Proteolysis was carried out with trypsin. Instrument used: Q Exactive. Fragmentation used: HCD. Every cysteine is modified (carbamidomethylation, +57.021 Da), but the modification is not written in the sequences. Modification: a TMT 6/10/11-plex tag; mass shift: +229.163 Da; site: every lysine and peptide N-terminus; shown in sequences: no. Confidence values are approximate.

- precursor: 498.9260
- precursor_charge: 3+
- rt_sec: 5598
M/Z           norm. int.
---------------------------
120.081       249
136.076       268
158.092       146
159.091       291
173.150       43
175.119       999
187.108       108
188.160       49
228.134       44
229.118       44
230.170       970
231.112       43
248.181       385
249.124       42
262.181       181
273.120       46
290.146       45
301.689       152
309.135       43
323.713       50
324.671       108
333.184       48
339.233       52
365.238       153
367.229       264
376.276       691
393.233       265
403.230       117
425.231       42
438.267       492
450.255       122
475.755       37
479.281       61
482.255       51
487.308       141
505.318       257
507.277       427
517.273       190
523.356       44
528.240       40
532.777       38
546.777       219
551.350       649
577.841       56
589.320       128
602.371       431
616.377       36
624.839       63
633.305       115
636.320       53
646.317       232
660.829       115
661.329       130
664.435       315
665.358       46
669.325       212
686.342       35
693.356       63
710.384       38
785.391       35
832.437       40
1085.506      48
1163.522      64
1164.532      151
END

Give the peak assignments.
175.119 [y1]; 290.146 [y2]; 403.230 [y3]; 517.273 [y4]; 646.317 [y5]; 393.233 [b1]; 507.277 [b2]; 693.356 [b3]; 425.231 [b4²⁺]; 546.777 [b6²⁺]; 660.829 [b8²⁺]; 158.092 [y1-NH3]; 273.120 [y2-NH3]; 785.391 [y6-NH3]; 1085.506 [y8-NH3]; 832.437 [b4-NH3]; 365.238 [a1]; 479.281 [a2]; 665.358 [a3]; 136.076 [immonium Y]; 159.091 [immonium W]; 230.170 [tag ion]; 661.329 [b8²⁺ isotope]

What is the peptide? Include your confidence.
1) YNWRENLDR (99%)